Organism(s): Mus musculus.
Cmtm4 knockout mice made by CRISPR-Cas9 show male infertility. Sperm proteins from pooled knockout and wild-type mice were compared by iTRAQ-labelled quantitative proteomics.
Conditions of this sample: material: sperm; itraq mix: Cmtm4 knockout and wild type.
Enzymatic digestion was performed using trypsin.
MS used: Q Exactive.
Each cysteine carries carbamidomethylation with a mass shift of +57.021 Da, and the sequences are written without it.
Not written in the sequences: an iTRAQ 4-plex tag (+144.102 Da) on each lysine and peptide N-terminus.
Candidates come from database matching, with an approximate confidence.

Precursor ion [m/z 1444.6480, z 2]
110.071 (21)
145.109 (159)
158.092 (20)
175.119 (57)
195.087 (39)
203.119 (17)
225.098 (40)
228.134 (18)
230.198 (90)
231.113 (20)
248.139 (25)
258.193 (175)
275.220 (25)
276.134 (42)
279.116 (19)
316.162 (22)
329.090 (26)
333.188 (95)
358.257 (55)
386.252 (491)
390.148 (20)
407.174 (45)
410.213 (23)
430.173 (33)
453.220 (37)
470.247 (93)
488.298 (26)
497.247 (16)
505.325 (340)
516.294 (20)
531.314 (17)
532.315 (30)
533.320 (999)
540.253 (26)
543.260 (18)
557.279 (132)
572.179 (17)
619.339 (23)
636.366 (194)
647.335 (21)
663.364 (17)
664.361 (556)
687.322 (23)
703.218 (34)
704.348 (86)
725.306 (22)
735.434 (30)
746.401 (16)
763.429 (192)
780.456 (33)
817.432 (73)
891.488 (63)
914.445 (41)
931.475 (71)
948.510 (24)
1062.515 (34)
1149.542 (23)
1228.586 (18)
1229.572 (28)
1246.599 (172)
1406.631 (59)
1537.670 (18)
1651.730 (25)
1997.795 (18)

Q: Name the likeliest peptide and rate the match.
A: LQFMVQGCENMCPSMNLFSHGTR (prob. 99%)

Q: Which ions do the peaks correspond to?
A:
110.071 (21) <immonium H>
145.109 (159) <whole tag>
158.092 (20) <y1-NH3>
175.119 (57) <y1>
195.087 (39) <int(HG)>
203.119 (17) <?>
225.098 (40) <int(SH)>
228.134 (18) <int(VQ)>
230.198 (90) <a1>
231.113 (20) <?>
248.139 (25) <int(QF-CO)>
258.193 (175) <b1>
275.220 (25) <?>
276.134 (42) <int(QF)>
279.116 (19) <int(FM)>
316.162 (22) <y3-NH3>
329.090 (26) <?>
333.188 (95) <y3>
358.257 (55) <a2>
386.252 (491) <b2>
390.148 (20) <?>
407.174 (45) <int(QFM)>
410.213 (23) <?>
430.173 (33) <int(PSMN)>
453.220 (37) <y4-NH3>
470.247 (93) <y4>
488.298 (26) <?>
497.247 (16) <?>
505.325 (340) <a3>
516.294 (20) <b3-NH3>
531.314 (17) <?>
532.315 (30) <?>
533.320 (999) <b3>
540.253 (26) <y5-NH3>
543.260 (18) <int(PSMNL)>
557.279 (132) <y5>
572.179 (17) <?>
619.339 (23) <?>
636.366 (194) <a4>
647.335 (21) <b4-NH3>
663.364 (17) <?>
664.361 (556) <b4>
687.322 (23) <y6-NH3>
703.218 (34) <?>
704.348 (86) <y6>
725.306 (22) <?>
735.434 (30) <a5>
746.401 (16) <b5-NH3>
763.429 (192) <b5>
780.456 (33) <?>
817.432 (73) <y7>
891.488 (63) <b6>
914.445 (41) <y8-NH3>
931.475 (71) <y8>
948.510 (24) <b7>
1062.515 (34) <y9>
1149.542 (23) <y10>
1228.586 (18) <y11-H2O>
1229.572 (28) <y11-NH3>
1246.599 (172) <y11>
1406.631 (59) <y12>
1537.670 (18) <y13>
1651.730 (25) <?>
1997.795 (18) <y17>

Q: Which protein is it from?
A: Acrosomal protein SP-10 (Acrv1, P50289), residues 224 to 246.